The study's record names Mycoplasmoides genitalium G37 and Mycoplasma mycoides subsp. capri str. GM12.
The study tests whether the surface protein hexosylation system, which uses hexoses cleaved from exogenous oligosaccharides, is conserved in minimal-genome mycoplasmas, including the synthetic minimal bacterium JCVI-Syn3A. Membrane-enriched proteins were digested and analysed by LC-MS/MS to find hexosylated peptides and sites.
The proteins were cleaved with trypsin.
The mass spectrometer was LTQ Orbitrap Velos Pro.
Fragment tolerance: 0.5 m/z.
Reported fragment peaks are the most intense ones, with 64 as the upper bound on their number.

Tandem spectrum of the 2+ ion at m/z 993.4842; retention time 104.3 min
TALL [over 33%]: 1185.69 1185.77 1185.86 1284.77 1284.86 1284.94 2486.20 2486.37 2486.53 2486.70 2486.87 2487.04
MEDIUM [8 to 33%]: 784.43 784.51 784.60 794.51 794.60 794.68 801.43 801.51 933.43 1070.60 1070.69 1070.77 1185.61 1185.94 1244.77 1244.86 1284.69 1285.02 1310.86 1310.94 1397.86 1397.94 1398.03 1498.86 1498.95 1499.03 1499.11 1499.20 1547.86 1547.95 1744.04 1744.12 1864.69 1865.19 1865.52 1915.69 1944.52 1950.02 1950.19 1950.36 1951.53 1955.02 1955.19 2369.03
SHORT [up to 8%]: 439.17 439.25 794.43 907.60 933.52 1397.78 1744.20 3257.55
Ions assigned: 439.25 y3; 794.60 y6; 907.60 y7; 1070.69 y8; 1185.77 y9; 1284.86 y10; 1397.94 y11; 1499.03 y12; 1744.12 y14; 801.51 b7; 1547.95 b13; 784.51 b7-NH3
Hits:
- NQNMTLVDYLNQLYEK (high, 90%)
Chemical formula: C87H136N22O29S
Cleavages seen: 9 of 15
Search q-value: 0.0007
Observed mass: 1984.954 Da
Residues whose order the peaks leave open: N1-Q2, N3-M4, N11-L13, Y14-K16